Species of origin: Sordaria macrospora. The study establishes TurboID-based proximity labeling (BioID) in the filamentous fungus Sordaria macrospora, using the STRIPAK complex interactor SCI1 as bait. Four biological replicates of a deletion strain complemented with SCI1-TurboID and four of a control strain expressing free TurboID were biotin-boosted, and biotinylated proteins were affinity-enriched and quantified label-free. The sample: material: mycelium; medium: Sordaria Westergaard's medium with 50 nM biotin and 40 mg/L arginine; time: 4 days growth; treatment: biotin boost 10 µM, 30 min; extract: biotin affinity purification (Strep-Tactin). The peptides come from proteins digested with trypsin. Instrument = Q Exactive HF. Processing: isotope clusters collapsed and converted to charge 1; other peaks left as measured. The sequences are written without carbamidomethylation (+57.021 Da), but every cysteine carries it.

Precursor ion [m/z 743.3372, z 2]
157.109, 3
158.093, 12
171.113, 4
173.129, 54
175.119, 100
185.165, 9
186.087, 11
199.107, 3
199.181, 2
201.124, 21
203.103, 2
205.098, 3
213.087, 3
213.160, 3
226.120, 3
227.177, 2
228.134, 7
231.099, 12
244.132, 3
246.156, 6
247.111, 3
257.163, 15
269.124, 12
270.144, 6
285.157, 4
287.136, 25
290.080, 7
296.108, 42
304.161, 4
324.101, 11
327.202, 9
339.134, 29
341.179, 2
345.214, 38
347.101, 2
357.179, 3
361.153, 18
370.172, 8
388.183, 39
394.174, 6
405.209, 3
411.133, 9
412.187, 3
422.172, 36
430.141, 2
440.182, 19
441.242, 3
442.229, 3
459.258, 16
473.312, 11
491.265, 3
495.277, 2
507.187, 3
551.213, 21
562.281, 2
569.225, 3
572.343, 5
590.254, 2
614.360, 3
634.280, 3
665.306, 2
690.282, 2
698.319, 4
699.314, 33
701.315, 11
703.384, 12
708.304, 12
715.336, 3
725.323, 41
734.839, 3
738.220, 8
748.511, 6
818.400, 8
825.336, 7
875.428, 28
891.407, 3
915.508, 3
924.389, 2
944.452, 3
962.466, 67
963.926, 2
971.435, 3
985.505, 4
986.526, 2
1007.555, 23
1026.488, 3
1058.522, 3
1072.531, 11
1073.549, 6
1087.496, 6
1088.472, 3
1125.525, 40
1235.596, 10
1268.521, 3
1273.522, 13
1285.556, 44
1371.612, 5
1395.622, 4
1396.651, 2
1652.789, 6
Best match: TVCYSGDMLNPTK
Match confidence: 0.99
Other contenders: -
Mods: only the fixed ones
Calculated mass: 1484.6640 Da
Matched intensity: 33%
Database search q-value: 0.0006
From protein: Pyruvate carboxylase (SMACR_05967, A0A8S8ZUM7)
Protein positions: 676-688
Species: Sordaria macrospora
Cleavage: one end was not made by the enzyme
Order not shown by the fragments: T1-V2, P11-K13
Fragment annotation:
mz,ion
345.214,y3
459.258,y4
572.343,y5
703.384,y6
818.400,y7
875.428,y8
962.466,y9
1125.525,y10
1285.556,y11
201.124,b2
361.153,b3
327.202,y3-H2O
441.242,y4-H2O
442.229,y4-NH3
944.452,y9-H2O
1268.521,y11-NH3
634.280,y11-H2O^2
173.129,a2
411.133,int. CYS